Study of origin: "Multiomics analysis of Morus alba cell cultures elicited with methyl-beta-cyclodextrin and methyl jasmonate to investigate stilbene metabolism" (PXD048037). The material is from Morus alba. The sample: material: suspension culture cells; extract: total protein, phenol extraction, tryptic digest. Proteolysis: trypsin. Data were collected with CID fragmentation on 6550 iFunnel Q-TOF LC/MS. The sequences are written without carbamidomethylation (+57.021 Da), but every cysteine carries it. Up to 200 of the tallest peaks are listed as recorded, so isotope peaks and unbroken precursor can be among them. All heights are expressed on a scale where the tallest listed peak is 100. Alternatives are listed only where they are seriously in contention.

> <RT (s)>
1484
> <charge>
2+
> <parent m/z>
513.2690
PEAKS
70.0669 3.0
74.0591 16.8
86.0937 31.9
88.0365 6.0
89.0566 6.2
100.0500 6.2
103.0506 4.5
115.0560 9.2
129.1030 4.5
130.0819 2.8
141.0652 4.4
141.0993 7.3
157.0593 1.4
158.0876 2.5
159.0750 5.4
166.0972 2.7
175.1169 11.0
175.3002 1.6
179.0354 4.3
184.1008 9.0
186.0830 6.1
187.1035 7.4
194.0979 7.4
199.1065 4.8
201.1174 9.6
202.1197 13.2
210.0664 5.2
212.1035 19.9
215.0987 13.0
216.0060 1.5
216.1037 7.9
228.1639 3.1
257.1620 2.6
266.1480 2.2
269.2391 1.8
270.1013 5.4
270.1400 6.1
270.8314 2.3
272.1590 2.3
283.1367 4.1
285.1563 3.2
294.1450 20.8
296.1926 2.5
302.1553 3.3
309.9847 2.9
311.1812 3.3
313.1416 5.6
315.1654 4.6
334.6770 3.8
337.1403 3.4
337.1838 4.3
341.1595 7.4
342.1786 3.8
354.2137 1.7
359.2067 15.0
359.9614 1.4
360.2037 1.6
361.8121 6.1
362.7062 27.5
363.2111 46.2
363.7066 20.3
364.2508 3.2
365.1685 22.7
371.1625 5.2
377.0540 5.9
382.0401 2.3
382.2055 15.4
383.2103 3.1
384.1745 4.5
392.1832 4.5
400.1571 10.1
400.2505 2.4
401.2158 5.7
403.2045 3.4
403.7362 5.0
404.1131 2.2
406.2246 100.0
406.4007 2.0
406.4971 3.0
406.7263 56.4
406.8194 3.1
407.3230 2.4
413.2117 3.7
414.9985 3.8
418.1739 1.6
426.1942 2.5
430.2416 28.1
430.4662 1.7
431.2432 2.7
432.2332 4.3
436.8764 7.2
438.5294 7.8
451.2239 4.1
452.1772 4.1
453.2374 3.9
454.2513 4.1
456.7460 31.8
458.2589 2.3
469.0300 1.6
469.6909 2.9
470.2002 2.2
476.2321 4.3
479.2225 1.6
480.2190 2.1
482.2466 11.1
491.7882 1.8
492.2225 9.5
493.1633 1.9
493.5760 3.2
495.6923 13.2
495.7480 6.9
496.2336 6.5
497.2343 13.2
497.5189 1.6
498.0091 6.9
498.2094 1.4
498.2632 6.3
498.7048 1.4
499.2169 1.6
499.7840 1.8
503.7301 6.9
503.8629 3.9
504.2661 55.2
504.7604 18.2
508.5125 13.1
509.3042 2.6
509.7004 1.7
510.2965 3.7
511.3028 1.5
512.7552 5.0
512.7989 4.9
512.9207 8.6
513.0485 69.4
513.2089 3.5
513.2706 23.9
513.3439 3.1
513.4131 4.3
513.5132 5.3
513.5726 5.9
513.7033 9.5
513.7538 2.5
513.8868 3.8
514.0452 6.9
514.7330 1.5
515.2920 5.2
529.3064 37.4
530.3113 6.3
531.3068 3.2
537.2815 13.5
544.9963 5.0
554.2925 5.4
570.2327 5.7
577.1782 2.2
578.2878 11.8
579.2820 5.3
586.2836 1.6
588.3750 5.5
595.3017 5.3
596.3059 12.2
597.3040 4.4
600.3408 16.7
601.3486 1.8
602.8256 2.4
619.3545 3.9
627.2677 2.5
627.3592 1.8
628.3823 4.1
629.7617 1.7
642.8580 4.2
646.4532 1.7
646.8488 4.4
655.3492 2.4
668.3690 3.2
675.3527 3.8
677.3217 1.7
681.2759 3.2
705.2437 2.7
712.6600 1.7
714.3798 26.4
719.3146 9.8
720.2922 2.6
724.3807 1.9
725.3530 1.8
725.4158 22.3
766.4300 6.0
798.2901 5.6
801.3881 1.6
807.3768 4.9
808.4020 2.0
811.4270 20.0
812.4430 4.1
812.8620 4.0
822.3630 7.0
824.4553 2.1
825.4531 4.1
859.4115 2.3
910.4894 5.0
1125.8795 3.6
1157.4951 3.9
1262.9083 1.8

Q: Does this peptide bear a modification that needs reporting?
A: Yes, modified as follows: acetylation on the N-terminus.

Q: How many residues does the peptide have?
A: Number of residues: 10.

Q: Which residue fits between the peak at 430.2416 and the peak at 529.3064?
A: Measured gap 99.0648 versus residue mass 99.0684: a match to valine (V).

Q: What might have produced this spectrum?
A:
  [Acetyl]-ATPNAVAPSR	90%

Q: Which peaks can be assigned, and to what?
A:
mz,ion
70.07,immonium P
74.06,immonium T
175.12,y1
187.10,a2
215.10,b2
283.14,internal-PNA
285.16,internal-NAV
294.15,b3-H2O
342.18,y3-NH3
359.21,y3
382.21,internal-PNAV
383.21,internal-PNAV isotope
406.22,y8++
406.73,y8++ isotope
413.21,y4-NH3
426.19,b4
430.24,y4
431.24,y4 isotope
456.75,y9++
479.22,b5-H2O
497.23,b5
504.27,parent-H2O++
504.76,parent-NH3++
513.27,parent++
529.31,y5
530.31,y5 isotope
578.29,b6-H2O
579.28,b6-NH3
596.31,b6
597.30,b6 isotope
600.34,y6
601.35,y6 isotope
714.38,y7
811.43,y8

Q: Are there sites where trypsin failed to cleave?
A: Missed cleavages: none.

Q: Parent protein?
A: Small ribosomal subunit protein uS2 (L484_003583, W9RF52, Morus notabilis), residues 2 to 11; the same sequence is also encoded elsewhere (other genes: 1).

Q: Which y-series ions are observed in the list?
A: y1, y3, y4, y5, y6, y7, y8 and y9.